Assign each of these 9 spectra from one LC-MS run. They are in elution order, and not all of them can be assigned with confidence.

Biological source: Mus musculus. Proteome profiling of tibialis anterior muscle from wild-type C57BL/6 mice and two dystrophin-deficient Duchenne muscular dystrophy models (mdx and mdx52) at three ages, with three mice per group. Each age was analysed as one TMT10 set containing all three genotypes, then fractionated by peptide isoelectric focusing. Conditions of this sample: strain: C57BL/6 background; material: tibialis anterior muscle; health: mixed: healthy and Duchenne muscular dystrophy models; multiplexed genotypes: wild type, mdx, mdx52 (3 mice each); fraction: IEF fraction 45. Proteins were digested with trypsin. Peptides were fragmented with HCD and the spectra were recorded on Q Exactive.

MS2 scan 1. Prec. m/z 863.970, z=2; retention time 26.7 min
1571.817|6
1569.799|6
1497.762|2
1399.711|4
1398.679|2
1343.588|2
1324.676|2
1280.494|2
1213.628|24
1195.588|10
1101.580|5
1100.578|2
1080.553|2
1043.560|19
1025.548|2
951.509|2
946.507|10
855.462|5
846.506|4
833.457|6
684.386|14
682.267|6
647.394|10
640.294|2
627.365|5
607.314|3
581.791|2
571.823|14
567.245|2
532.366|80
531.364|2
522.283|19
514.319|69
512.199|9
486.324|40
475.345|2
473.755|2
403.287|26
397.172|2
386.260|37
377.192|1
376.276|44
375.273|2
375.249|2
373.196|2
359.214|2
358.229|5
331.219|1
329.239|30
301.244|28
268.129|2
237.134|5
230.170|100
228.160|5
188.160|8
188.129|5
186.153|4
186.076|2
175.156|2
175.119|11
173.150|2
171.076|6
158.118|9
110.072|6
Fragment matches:
internal P(ox)G: 171.076
cleaved tag: 230.170
internal P(ox)GP: 268.129
a1: 301.244
b1: 329.239
y1: 376.276
b2: 386.260
internal PP(ox)GE: 397.172
y7^2: 473.755
y2: 475.345
a3: 486.324
internal PP(ox)GED: 512.199
b3: 514.319
y8^2: 522.283
y3: 532.366
internal P(ox)GPP(ox)GE: 567.245
y10^2: 607.314
b4: 627.365
y4: 647.394
b5: 684.386
y6: 833.457
precursor-17^2: 855.462
y7: 946.507
b8: 951.509
y8-18: 1025.548
y8: 1043.560
b9: 1080.553
y9: 1100.578
b10: 1195.588
y10: 1213.628
Call: (tmt)-VGQP(ox)GPP(ox)GEDGVK(tmt) (0.75); another sequence or form (0.25)

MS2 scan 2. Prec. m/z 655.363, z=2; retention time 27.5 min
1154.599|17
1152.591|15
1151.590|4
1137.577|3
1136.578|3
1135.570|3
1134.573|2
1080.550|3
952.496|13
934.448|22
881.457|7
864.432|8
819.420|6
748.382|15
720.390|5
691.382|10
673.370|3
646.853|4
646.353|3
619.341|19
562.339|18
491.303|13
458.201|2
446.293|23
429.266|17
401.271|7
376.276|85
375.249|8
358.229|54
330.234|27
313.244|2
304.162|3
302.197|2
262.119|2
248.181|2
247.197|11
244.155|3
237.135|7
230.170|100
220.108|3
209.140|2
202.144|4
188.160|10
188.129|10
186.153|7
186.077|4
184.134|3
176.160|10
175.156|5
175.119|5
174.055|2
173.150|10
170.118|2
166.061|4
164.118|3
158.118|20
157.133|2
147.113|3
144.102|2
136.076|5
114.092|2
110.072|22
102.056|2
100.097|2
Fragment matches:
imm. E: 102.056
cleaved tag: 230.170
internal AW(kyn): 262.119
a1: 330.234
b1: 358.229
y1: 376.276
a2: 401.271
b2: 429.266
y2: 491.303
y3: 562.339
b3: 619.341
precursor-18^2: 646.353
precursor-17^2: 646.853
y4-18: 673.370
y4: 691.382
a4: 720.390
b4: 748.382
b5: 819.420
y5-17: 864.432
y5: 881.457
b6: 934.448
y6: 952.496
Call: (tmt)-QAW(kyn)EADK(tmt) (0.90)
Mods: a TMT 6/10/11-plex tag on the N-terminus, oxidation to kynurenine on W3 and a TMT 6/10/11-plex tag on K7; Matched intensity: 63%; From protein: Nebulin (Neb, A0A571BF58); Species: Mus musculus

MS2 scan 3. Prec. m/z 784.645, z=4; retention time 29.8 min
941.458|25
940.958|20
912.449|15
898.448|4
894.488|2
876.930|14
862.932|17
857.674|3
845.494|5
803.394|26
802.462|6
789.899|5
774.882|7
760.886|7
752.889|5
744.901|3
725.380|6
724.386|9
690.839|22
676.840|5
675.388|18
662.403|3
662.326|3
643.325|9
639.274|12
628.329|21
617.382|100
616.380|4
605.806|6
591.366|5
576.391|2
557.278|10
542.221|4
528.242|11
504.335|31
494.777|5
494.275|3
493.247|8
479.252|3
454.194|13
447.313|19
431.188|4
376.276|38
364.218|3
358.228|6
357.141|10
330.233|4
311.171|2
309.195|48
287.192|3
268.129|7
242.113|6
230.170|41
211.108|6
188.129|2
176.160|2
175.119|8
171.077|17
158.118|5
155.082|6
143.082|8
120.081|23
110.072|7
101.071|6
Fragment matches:
imm. Q: 101.071
imm. F: 120.081
internal P(ox)G-28: 143.082
internal GP: 155.082
internal P(ox)G: 171.077
internal PP(ox): 211.108
cleaved tag: 230.170
internal QP(ox): 242.113
internal GPP(ox): 268.129
b1: 287.192
y4^2: 309.195
a2: 330.233
internal AP(ox)GD: 357.141
b2: 358.228
y1: 376.276
y2: 447.313
internal PP(ox)GAD: 454.194
b8^2: 493.247
y3: 504.335
internal P(ox)GADGQ: 542.221
b10^2: 557.278
b11^2: 605.806
y4: 617.382
y11^2: 628.329
b5: 643.325
b12^2: 662.326
b13^2: 690.839
b15^2: 774.882
y6: 802.462
b16^2: 803.394
b17^2: 876.930
y18-17^2: 898.448
b18^2: 912.449
b19^2: 940.958
b19^2 13C: 941.458
Call: (tmt)-GAP(ox)GDRGEAGPP(ox)GPAGFAGPP(ox)GADGQP(ox)GAK(tmt) (0.65); another sequence or form (0.35)

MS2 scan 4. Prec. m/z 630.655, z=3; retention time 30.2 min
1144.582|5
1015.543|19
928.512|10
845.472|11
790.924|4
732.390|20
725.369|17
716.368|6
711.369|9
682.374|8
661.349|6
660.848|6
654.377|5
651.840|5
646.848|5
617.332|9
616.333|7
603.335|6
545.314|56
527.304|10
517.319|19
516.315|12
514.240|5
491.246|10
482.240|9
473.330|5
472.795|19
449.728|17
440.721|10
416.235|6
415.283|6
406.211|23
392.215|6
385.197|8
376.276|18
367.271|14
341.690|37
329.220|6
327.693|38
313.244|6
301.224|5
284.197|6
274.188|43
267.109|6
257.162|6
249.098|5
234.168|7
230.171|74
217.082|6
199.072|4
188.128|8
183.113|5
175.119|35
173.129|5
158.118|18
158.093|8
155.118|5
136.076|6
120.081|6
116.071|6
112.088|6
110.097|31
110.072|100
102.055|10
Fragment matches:
imm. E: 102.055
imm. H: 110.072
imm. R-17: 112.088
y1-17: 158.093
y1: 175.119
internal ES-18: 199.072
internal ES: 217.082
cleaved tag: 230.171
internal HE-18: 249.098
y2-17: 257.162
internal HE: 267.109
y2: 274.188
b3^2: 341.690
b4^2: 406.211
b5-18^2: 440.721
b5^2: 449.728
b6-18^2: 514.240
y4: 516.315
a2: 517.319
b2-18: 527.304
b2: 545.314
a3: 654.377
b3: 682.374
y6: 732.390
y7: 845.472
y8-64: 928.512
y9-64: 1015.543
y10-64: 1144.582
Call: (tmt)-SK(succ)HESM(ox)ISELEVR (0.90)
Mods: a TMT 6/10/11-plex tag on the N-terminus, succinylation on K2 and oxidation on M6; Matched intensity: 63%; From protein: Myosin-11 (Myh11, O08638); Species: Mus musculus

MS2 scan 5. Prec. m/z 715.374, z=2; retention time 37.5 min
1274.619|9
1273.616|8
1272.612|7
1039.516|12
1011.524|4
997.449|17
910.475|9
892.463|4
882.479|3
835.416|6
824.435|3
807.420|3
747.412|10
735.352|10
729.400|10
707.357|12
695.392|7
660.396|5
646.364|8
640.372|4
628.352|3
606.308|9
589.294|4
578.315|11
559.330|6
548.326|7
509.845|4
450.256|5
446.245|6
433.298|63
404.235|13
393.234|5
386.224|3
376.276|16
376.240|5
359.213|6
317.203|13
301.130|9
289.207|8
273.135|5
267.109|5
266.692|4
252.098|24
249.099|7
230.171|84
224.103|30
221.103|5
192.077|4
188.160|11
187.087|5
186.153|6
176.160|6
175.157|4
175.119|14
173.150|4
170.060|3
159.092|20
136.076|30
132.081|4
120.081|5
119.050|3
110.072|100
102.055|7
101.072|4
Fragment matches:
imm. E: 102.055
imm. F: 120.081
imm. W: 159.092
cleaved tag: 230.171
a1: 289.207
b1: 317.203
a2: 376.240
y1: 376.276
b2-18: 386.224
b2: 404.235
y2: 433.298
y3: 548.326
a3: 578.315
b3: 606.308
y4: 695.392
a4: 707.357
b4: 735.352
y5: 824.435
b6: 997.449
Call: (tmt)-SSW(ox)EFDGK(tmt) (0.90)
Mods: a TMT 6/10/11-plex tag on the N-terminus, oxidation on W3 and a TMT 6/10/11-plex tag on K8; Matched intensity: 42%; From protein: Titin (Ttn, A2ASS6); Species: Mus musculus

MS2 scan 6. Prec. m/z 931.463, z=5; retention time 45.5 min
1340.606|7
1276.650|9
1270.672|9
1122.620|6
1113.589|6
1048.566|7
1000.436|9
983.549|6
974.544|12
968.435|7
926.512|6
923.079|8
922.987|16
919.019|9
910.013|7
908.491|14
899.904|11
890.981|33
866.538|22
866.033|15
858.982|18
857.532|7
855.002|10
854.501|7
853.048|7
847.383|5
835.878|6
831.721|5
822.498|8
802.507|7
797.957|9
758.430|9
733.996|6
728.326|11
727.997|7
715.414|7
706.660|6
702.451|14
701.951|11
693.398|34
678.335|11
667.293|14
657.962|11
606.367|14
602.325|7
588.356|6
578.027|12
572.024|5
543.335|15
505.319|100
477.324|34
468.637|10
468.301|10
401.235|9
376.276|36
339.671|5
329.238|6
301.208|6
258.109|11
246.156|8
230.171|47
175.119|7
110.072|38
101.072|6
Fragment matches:
imm. Q: 101.072
imm. H: 110.072
cleaved tag: 230.171
b1: 301.208
y1: 376.276
y2: 477.324
y3-18: 588.356
y3: 606.367
b16^3: 667.293
b4: 678.335
y4: 693.398
b18^3: 733.996
y10^2: 797.957
y11^2: 854.501
y11^2 13C: 855.002
y6: 908.491
y12-18^2: 910.013
y12^2: 919.019
y13-17^2: 974.544
b16^2: 1000.436
y14^2: 1048.566
y8: 1122.620
Call: (tmt)-AM(ox)ETSTQSSGDHQEQHISVQEMQELK(tmt)DTLSQSETK(tmt) picked at isotope +2 (0.85); another sequence or form (0.15)
Mods: a TMT 6/10/11-plex tag on the N-terminus, oxidation on M2, a TMT 6/10/11-plex tag on K26 and a TMT 6/10/11-plex tag on K35; Matched intensity: 40%; From protein: Nucleoprotein TPR (Tpr, F6ZDS4); Species: Mus musculus

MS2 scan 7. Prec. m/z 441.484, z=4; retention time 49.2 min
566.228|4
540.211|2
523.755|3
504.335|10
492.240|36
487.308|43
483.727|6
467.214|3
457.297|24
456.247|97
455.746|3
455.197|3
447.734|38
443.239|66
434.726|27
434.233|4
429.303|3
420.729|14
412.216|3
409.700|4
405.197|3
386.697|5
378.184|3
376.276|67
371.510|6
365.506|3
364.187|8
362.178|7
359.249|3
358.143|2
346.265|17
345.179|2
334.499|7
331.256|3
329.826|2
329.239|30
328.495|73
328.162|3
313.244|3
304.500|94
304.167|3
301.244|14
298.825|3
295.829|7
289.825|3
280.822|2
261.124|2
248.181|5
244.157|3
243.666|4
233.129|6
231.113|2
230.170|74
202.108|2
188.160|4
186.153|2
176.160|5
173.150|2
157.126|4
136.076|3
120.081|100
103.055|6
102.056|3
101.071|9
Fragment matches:
imm. Q: 101.071
imm. F: 120.081
imm. Y: 136.076
cleaved tag: 230.170
y2-17^2: 244.157
a1: 301.244
b1: 329.239
y1-17: 359.249
y1: 376.276
y4^2: 409.700
a2: 429.303
b2: 457.297
y5^2: 467.214
y2-17: 487.308
y2: 504.335
y6^2: 523.755
Call: (tmt)-VQPYLDEFQK(tmt) with a calcium ion in place of two protons (+37.947 Da); the site is not settled (0.90)

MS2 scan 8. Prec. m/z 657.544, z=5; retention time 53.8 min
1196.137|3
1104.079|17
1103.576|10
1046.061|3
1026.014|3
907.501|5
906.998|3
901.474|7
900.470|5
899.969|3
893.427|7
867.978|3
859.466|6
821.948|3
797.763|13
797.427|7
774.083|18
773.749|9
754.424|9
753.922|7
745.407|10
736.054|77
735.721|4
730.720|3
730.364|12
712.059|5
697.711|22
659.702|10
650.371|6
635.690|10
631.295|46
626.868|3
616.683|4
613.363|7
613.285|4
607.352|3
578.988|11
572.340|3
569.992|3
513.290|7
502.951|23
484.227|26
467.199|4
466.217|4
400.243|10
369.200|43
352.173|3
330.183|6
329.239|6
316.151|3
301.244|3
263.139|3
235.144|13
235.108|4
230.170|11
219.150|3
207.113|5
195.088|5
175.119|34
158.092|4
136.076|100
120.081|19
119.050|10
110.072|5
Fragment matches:
imm. H: 110.072
imm. F: 120.081
imm. Y: 136.076
y1-17: 158.092
y1: 175.119
internal GH: 195.088
internal AY-28: 207.113
cleaved tag: 230.170
internal AY: 235.108
internal YV-28: 235.144
internal YV: 263.139
a1: 301.244
y5^2: 316.151
b1: 329.239
y3-17: 352.173
y3: 369.200
b5^2: 400.243
y4-18: 466.217
y4-17: 467.199
y4: 484.227
b11^3: 502.951
b7^2: 513.290
b3: 572.340
b13^3: 578.988
b14^3: 616.683
y5: 631.295
b15^3: 635.690
b17^3: 697.711
y6: 730.364
b18^3: 736.054
b11-17^2: 745.407
b11^2: 753.922
b11^2 13C: 754.424
b19^3: 773.749
b19^3 13C: 774.083
b20^3: 797.427
b20^3 13C: 797.763
b13-17^2: 859.466
b13^2: 867.978
y7: 893.427
b17^2: 1046.061
b18^2: 1103.576
b18^2 13C: 1104.079
Call: (tmt)-VGWARPELRPDVELGADDLAYVFN(deam)GHR picked at isotope +1 (0.90)
Mods: a TMT 6/10/11-plex tag on the N-terminus and deamidation on N24; Matched intensity: 87%

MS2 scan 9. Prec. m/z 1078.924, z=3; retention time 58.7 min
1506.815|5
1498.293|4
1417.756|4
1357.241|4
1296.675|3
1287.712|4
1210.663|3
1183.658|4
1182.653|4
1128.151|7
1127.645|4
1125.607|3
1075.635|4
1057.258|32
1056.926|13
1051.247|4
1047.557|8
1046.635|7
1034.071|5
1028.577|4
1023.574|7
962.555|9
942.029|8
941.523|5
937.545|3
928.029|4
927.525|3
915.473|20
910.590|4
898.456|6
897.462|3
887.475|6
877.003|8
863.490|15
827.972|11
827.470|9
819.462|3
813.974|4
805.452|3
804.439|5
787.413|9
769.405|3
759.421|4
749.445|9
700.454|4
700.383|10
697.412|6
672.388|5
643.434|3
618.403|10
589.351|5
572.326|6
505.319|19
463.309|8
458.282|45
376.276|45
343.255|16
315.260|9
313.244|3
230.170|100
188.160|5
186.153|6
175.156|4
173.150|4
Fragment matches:
cleaved tag: 230.170
a1: 315.260
b1: 343.255
y1: 376.276
b2: 458.282
y2: 505.319
b3: 572.326
y3: 618.403
a4: 672.388
b4: 700.383
y4: 749.445
a5: 759.421
b5-18: 769.405
b5: 787.413
b11^2: 827.470
b11^2 13C: 827.972
y5: 863.490
b12^2: 877.003
a6: 887.475
b6-18: 897.462
b6-17: 898.456
b6: 915.473
b13^2: 941.523
b13^2 13C: 942.029
y6: 962.555
precursor-64^3: 1056.926
precursor-64^3 13C: 1057.258
y7: 1075.635
b8: 1125.607
y9-64: 1287.712
b10: 1296.675
Call: (tmt)-IDNQSQPLGNK(tmt)VEM(ox)EIVNMLEK(tmt) picked at isotope +2 (0.99)
Mods: a TMT 6/10/11-plex tag on the N-terminus, a TMT 6/10/11-plex tag on K11, oxidation on M14 and a TMT 6/10/11-plex tag on K22; Matched intensity: 75%; From protein: Tropomodulin-1 (Tmod1, P49813); Species: Mus musculus